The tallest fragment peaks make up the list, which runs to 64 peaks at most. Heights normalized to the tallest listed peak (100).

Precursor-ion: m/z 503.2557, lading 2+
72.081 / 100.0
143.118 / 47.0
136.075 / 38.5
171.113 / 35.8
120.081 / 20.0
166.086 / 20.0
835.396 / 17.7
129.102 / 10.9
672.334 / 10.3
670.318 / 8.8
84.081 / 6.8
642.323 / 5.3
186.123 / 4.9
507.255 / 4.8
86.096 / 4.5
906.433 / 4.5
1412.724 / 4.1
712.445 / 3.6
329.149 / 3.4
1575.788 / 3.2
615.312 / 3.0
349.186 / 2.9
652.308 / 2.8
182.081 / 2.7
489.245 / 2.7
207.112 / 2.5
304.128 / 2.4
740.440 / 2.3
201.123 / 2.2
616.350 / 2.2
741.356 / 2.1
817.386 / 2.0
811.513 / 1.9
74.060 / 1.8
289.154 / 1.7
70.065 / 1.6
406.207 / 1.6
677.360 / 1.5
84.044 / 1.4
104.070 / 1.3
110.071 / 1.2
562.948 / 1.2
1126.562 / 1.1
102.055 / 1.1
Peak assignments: [(166.086, "y1"), (329.149, "y2"), (615.312, "y5"), (672.334, "y6"), (835.396, "y7"), (906.433, "y8"), (171.113, "b2"), (677.360, "b7"), (817.386, "y7-H2O"), (143.118, "a2"), (186.123, "int. GK"), (349.186, "int. YGK"), (406.207, "int. YGKG"), (72.081, "Imm-V"), (74.060, "Imm-T"), (84.081, "Imm-K-NH3"), (120.081, "Imm-F"), (136.075, "Imm-Y")]
ID: VAYGKGTYF [0.99]
Mods: none; Formula: C49H68N10O13; Calculated mass: 1004.4967 Da; Intensity explained: 80%; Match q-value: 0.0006; Organism: Homo sapiens; Neutral mass: 1004.497 Da; Residues whose order the peaks leave open: K5-T7

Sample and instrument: Species listed for the study: Homo sapiens and Human immunodeficiency virus 1. Conditions of this sample: strain: CD4.221-C*12:02; material: B lymphoblastoid cells; treatment: HIV-1 NL4-3 infection; genotype: virus wild type; time: 3 days post infection; extract: HLA class I peptides (W6/32 immunoprecipitation); fraction: odd fraction pool. The peptides went into the measurement without being digested by a protease. Data acquired on Q Exactive HF.